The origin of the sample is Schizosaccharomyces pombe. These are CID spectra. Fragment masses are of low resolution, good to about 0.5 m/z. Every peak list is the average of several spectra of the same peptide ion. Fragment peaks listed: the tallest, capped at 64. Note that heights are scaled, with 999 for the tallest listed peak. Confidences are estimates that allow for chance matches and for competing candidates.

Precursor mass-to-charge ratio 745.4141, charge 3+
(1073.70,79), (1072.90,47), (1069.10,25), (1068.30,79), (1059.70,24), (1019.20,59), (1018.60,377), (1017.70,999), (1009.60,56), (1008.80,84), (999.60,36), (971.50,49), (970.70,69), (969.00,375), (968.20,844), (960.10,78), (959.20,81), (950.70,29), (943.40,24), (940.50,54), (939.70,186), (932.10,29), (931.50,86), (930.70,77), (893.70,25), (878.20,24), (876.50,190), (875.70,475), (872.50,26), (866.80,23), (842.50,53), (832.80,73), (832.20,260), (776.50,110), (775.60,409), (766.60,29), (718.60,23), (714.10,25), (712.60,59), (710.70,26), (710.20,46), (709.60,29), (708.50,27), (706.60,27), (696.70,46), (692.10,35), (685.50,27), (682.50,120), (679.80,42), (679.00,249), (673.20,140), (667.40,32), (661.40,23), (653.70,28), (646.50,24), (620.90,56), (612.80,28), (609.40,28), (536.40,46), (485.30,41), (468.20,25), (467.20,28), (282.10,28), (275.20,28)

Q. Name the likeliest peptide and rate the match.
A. VTVGQSISVYETPSLALVDKK - 0.99

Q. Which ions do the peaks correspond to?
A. y2+ 275.20; y9+ 970.70; y10++ 536.40; y12++ 682.50; y14++ 775.60; y15++ 832.20; y16++ 875.70; y17++ 939.70; y18++ 968.20; y19++ 1017.70; y19+++ 679.00; y20++ 1068.30; b5+ 485.30; b7+ 685.50; y18-H2O++ 959.20; y19-H2O++ 1008.80; b7-H2O+ 667.40

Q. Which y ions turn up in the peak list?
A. y2, y9, y10, y12, y14, y15, y16, y17, y18, y19 and y20.